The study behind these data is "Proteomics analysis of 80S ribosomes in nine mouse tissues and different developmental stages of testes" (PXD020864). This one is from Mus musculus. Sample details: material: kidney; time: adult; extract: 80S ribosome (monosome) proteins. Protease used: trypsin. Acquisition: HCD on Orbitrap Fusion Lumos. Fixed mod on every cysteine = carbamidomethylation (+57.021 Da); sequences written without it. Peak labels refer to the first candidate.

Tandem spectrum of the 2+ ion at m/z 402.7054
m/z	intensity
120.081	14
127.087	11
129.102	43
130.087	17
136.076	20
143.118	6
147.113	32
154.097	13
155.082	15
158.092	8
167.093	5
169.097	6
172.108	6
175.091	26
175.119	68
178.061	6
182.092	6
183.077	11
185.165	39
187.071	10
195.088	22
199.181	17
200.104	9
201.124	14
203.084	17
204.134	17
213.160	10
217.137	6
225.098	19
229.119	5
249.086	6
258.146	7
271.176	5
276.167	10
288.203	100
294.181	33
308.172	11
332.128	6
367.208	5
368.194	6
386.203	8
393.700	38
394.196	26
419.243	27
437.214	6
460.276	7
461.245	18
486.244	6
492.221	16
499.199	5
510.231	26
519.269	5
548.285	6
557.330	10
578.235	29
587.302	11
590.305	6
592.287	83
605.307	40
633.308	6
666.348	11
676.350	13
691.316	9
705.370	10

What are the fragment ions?
158.092 → y1-NH3+
172.108 → a2+
175.119 → y1+
182.092 → b2-H2O+
183.077 → b2-NH3+
200.104 → b2+
271.176 → y2-NH3+
288.203 → y2+
393.700 → p-H2O++
394.196 → p-NH3++
419.243 → y3+
499.199 → b5-H2O+
548.285 → y4+
587.302 → y5-H2O+
605.307 → y5+
676.350 → y6+

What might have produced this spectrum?
1. QAGEMIR - 99%